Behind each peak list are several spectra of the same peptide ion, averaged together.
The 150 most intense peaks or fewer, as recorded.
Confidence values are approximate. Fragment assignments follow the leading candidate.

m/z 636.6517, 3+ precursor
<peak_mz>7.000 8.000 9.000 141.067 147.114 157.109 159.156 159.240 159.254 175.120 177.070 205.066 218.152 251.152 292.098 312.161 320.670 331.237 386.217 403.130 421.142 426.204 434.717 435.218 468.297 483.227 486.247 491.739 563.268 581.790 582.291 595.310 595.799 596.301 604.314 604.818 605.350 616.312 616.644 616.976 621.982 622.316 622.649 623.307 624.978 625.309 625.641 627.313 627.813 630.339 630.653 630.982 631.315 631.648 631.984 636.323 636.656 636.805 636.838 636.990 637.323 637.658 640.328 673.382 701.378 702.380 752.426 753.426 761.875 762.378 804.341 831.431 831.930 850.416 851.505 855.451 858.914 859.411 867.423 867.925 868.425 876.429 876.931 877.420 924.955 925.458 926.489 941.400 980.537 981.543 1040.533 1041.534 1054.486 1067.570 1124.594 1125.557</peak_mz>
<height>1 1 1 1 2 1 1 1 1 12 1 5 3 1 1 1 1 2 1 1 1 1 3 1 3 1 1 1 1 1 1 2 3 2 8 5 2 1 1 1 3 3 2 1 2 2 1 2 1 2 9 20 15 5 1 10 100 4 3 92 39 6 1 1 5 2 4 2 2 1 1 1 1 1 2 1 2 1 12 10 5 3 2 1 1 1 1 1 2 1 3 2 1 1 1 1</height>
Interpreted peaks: {"175.12": "y1 +R", "640.33": "y5", "320.67": "y5 2+", "434.72": "y7 2+ +PM", "491.74": "y8 2+ +N", "761.88": "y14 2+", "876.43": "y17 2+ +AGT", "386.22": "b4", "630.34": "b6 +PF", "701.38": "b7 +A", "855.45": "b9 +PG", "926.49": "b10 +A", "1040.53": "b11 +N", "867.42": "b17 2+", "157.11": "y1-H2O", "486.25": "y4-NH3", "623.31": "y5-NH3", "850.42": "y7-H2O", "426.20": "y7-NH3 2+", "483.23": "y8-NH3 2+", "858.91": "b17-NH3 2+", "673.38": "a7", "630.65": "precursor-H2O 3+", "630.98": "precursor-NH3 3+", "636.66": "precursor 3+", "435.22": "y7 2+ 13C", "631.32": "precursor-NH3 3+ 13C", "631.65": "precursor-NH3 3+ 13C2", "631.98": "precursor-NH3 3+ 13C3", "636.99": "precursor 3+ 13C", "637.32": "precursor 3+ 13C2", "637.66": "precursor 3+ 13C3", "702.38": "b7 13C", "762.38": "y14 2+ 13C", "859.41": "b17-NH3 2+ 13C", "867.93": "b17 2+ 13C", "868.43": "b17 2+ 13C2", "876.93": "y17 2+ 13C", "877.42": "y17 2+ 13C2", "1041.53": "b11 13C"}
ID: RAGTPFAPGANPMHGRDR
ID confidence: secure, 99%
Modifications: none
Calculated mass: 1906.9333 Da
Protein match: PFL-like enzyme TdcE (tdcE, P42632)
Protein positions: 629-646
Residues whose order the peaks leave open: A2-T4, P5-F6, P8-G9, P12-M13, H14-D17

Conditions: The specimen is from Escherichia coli. Tandem mass spectra were obtained by HCD.